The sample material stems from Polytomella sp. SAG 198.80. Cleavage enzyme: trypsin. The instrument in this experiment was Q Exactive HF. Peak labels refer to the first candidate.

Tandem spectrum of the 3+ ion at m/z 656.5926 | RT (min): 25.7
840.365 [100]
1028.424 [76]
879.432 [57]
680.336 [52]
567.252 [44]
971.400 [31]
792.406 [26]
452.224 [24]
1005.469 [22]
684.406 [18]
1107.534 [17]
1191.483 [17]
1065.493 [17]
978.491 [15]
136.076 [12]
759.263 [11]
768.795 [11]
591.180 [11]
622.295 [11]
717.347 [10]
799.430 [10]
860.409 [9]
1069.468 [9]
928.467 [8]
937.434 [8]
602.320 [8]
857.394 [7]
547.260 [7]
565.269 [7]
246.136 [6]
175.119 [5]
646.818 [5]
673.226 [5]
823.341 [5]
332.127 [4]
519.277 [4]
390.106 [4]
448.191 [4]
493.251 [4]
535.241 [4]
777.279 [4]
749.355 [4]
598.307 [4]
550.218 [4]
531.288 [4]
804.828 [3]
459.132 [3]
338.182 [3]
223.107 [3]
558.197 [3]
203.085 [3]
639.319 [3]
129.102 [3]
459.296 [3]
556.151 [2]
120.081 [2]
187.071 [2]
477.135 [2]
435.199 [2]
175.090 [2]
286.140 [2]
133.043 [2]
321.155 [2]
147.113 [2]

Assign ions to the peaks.
y6: 840.37
y8: 1028.42
y5: 680.34
y4: 567.25
y7: 971.40
y3: 452.22
y9: 1191.48
imm Y: 136.08
b7-H2O: 759.26
b5: 591.18
y1: 175.12
b6-NH3: 673.23
y6-NH3: 823.34
internal C[+57.0215]ND: 390.11
b7: 777.28
y4-NH3: 550.22
b4-NH3: 459.13
y2: 338.18
internal SC[+57.0215]ND: 477.14
y3-NH3: 435.20
imm C(cam): 133.04
y2-NH3: 321.16

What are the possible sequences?
  NSC[+57.0215]NDVSYGMC[+57.0215]IDNYR 0.99

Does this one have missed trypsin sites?
No missed sites.